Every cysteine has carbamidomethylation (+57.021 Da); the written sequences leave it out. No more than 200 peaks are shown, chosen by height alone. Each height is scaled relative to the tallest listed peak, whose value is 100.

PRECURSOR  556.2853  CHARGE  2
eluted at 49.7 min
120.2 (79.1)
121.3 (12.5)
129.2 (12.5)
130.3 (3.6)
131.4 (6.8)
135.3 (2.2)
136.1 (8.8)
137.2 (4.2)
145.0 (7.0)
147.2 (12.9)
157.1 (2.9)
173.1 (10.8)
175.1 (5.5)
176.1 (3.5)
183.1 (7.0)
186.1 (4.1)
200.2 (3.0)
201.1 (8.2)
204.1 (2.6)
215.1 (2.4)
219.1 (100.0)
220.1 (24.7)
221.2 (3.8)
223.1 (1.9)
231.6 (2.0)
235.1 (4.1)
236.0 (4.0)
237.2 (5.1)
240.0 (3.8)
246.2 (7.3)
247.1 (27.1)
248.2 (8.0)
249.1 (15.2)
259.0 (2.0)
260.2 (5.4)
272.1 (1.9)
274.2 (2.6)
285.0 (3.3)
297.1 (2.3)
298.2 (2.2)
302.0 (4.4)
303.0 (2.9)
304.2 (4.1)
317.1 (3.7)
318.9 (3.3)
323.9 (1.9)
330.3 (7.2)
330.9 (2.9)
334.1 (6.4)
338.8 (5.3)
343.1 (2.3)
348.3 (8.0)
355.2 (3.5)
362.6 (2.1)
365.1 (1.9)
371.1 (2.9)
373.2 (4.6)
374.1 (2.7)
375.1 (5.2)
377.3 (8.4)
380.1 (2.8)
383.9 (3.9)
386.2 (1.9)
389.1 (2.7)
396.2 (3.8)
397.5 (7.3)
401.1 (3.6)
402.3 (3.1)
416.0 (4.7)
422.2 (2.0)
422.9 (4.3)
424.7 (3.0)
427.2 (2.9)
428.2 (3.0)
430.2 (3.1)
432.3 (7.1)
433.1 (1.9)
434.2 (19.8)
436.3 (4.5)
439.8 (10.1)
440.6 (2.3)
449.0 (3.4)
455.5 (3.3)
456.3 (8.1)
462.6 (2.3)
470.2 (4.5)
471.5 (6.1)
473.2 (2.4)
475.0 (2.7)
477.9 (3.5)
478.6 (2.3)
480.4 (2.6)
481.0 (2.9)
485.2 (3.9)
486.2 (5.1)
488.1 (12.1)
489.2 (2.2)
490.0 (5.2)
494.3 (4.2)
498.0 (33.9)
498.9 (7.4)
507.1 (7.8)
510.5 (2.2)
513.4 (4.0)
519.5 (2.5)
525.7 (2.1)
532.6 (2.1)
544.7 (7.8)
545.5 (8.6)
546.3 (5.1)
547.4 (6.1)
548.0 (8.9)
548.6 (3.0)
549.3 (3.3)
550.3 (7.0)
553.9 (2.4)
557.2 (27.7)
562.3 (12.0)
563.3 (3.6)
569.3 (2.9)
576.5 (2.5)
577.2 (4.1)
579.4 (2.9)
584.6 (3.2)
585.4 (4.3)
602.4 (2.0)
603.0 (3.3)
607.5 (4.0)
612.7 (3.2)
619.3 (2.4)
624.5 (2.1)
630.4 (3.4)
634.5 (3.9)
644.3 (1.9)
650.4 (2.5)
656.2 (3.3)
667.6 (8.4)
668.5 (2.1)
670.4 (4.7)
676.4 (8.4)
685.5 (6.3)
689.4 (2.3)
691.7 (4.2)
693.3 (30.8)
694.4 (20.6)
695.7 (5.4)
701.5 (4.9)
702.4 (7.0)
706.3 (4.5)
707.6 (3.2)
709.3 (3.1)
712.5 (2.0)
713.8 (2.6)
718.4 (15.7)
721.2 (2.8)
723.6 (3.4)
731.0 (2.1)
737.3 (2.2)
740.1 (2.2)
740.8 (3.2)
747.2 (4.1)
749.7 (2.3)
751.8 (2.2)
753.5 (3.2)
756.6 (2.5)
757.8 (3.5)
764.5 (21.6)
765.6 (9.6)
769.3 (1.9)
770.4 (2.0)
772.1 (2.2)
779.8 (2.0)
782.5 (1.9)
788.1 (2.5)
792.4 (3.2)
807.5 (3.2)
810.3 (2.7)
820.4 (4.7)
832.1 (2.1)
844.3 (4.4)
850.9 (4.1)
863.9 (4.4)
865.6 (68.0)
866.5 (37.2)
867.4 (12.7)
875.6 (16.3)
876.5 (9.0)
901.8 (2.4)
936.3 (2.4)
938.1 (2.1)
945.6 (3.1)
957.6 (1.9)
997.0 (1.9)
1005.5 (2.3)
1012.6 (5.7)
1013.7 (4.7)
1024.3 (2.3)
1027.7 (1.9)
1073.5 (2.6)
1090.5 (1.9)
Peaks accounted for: 120.2 [immonium F] | 129.2 [y1-H2O] | 147.2 [y1] | 219.1 [a2] | 246.2 [y2] | 247.1 [b2] | 348.3 [b3] | 377.3 [y3] | 434.2 [y4] | 498.0 [y9-H2O^2] | 550.3 [b5] | 562.3 [y5] | 563.3 [y5 M+1] | 676.4 [y6-NH3] | 693.3 [y6] | 718.4 [b7-NH3] | 764.5 [y7] | 765.6 [y7 M+1] | 865.6 [y8]
Rank 1: VFTAMQGMVK - high
Mods: none
Chemical formula: C49H82N12O13S2
Calculated mass: 1110.5566 Da
Bonds covered: 8 of 9
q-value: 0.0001
Precursor neutral mass: 1110.556 Da

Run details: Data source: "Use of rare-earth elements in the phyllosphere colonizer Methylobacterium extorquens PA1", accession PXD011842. Biological source: Methylorubrum extorquens PA1. The digestion used trypsin. Mass spectrometer Orbitrap Fusion, fragmentation HCD. Low-resolution MS/MS; allow 0.5 m/z on fragment masses.